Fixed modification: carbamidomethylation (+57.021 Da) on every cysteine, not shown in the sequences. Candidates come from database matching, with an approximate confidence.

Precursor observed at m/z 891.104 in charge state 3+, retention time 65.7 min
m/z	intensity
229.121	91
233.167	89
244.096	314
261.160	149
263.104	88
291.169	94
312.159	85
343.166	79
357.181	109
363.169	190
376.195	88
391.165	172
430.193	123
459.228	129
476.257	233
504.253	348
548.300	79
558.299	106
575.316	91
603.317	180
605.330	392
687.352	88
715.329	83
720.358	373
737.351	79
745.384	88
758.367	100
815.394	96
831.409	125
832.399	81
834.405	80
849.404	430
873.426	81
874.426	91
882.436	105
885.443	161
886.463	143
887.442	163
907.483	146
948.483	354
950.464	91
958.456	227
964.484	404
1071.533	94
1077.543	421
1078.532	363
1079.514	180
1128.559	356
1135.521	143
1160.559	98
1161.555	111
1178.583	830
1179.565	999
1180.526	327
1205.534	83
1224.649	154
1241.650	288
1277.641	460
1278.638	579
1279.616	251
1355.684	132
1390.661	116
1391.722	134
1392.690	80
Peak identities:
- 737.351: y6+
- 964.484: y9+
- 1077.543: y10+
- 1224.649: y11+
- 1355.684: y12+
- 1279.616: y23++
- 229.121: b2+
- 758.367: b7+
- 715.329: b13-H2O++
Interpretation: IDASKNEEDEGKMFIGGLSWDTTK - 90%
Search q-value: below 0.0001
Protein match: Isoform 2 of Heterogeneous nuclear ribonucleoprotein D0 (HNRNPD, Q14103-2)
Residues: 68-91
Measured neutral mass: 2670.290 Da
Order taken from the database: A3-E7, E8-K12, G16-L18, S19-K24

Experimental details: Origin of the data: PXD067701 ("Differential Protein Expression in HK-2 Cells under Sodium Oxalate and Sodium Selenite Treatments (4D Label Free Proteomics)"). Organism(s): Homo sapiens. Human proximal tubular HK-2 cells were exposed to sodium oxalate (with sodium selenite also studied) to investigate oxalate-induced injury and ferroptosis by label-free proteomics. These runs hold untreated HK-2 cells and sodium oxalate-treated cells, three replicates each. The sample: strain: HK-2; material: cells. The digesting enzyme was trypsin. Which instrument and fragmentation? Q Exactive and HCD.